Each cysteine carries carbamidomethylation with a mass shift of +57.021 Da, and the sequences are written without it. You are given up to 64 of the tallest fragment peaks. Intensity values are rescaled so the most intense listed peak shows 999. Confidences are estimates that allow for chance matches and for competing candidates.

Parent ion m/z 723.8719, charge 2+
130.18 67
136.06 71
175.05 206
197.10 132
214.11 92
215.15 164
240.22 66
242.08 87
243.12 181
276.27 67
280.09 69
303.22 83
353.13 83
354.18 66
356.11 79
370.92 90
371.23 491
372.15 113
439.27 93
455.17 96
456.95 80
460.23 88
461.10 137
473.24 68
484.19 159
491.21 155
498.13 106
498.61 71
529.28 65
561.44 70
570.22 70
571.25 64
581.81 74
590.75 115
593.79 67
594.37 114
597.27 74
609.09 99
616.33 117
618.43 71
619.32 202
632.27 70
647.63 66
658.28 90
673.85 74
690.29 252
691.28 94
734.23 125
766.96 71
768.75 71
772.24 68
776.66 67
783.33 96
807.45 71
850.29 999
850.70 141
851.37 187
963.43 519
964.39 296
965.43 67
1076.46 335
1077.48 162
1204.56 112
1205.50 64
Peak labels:
* 175.05 = y(1) +R
* 303.22 = y(2) +Q
* 491.21 = y(4) +TS
* 619.32 = y(5) +Q
* 690.29 = y(6) +A
* 850.29 = y(7) +C
* 963.43 = y(8) +L
* 1076.46 = y(9) +L
* 1204.56 = y(10) +Q
* 243.12 = b(2) +LE
* 371.23 = b(3) +Q
* 484.19 = b(4) +L
* 597.27 = b(5) +L
* 473.24 = y(4)-H2O
* 593.79 = y(10)-H2O++
* 658.28 = y(11)-H2O++
* 353.13 = b(3)-H2O
* 215.15 = a(2)
* 691.28 = y(6) M+1
* 964.39 = y(8) M+1
* 1077.48 = y(9) M+1
* 1205.50 = y(10) M+1
Best match: LEQLLCAQTSQR (confidence 99%)
Modified residues: only the fixed ones | Elemental formula: C59H103N19O21S | Theoretical neutral mass: 1445.7297 Da | Bond coverage: 9 of 11 | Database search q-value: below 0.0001 | From protein: Tetratricopeptide TPR_2 (Tery_3239, Q10ZH0) | Taxon: Trichodesmium erythraeum | Residues whose order the peaks leave open: L1-E2, T9-S10

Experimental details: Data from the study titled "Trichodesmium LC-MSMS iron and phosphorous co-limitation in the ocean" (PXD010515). Sample source (organism): Trichodesmium erythraeum IMS101. Sample details: strain: IMS101. Proteins were digested with trypsin. MS used: Orbitrap Fusion. Fragment masses are of low resolution, good to about 0.5 m/z.